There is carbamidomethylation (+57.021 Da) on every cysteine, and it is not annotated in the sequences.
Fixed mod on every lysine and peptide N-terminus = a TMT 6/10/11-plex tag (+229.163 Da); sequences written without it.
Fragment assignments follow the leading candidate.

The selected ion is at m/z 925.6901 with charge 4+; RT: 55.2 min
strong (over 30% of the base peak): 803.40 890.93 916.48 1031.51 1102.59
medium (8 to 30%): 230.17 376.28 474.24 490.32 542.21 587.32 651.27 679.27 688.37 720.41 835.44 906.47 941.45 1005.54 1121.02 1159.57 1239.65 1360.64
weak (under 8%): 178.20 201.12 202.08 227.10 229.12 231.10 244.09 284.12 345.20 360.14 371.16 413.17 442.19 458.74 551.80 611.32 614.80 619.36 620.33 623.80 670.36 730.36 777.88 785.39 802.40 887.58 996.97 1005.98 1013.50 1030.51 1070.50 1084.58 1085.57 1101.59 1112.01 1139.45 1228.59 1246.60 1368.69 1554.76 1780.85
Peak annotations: 376.28 [y1], 490.32 [y2], 619.36 [y3], 720.41 [y4], 835.44 [y5], 906.47 [y6], 1005.54 [y7], 1102.59 [y8], 551.80 [y8^2], 1239.65 [y9], 620.33 [y9^2], 1368.69 [y10], 1554.76 [y12], 777.88 [y12^2], 1780.85 [y14], 890.93 [y14^2], 941.45 [y15^2], 1005.98 [y16^2], 1070.50 [y17^2], 1121.02 [y18^2], 345.20 [b1], 474.24 [b2], 587.32 [b3], 688.37 [b4], 803.40 [b5], 916.48 [b6], 1031.51 [b7], 1159.57 [b8], 1246.60 [b9], 1360.64 [b10], 1084.58 [y8-H2O], 1085.57 [y8-NH3], 611.32 [y9-H2O^2], 996.97 [y16-H2O^2], 1112.01 [y18-H2O^2], 670.36 [b4-H2O], 785.39 [b5-H2O], 1013.50 [b7-H2O], 1228.59 [b9-H2O], 201.12 [int(VT)], 202.08 [int(SN)], 227.10 [int(PE)], 229.12 [int(DL)], 231.10 [int(TE)], 244.09 [int(DQ)], 284.12 [int(PEG)], 360.14 [int(TEE)], 413.17 [int(PEGE)], 542.21 [int(PEGEE)], 679.27 [int(PEGEEH)], 230.17 [intact tag]
Match: DELTDLDQSNVTEETPEGEEHPVADTENK (99%)
Modifications: only the fixed ones
Calculated monoisotopic mass: 3698.7325 Da
Backbone bonds with an ion: 26 of 28
Measured neutral mass: 3698.731 Da
Residues whose order the peaks leave open: P16-E17, G18-E19

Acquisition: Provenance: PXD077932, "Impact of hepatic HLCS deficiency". Sample: Mus musculus. Sample details: run type: fraction series; material: liver; genotype: Hlcs floxed; time: 24 h fasted; tmt mix: eGFP-injected control and iCre-injected Hlcs liver knockout; fraction: 14. The peptides result from digestion with trypsin. The peptide ions were fragmented by HCD; the mass spectrometer was Orbitrap Fusion Lumos.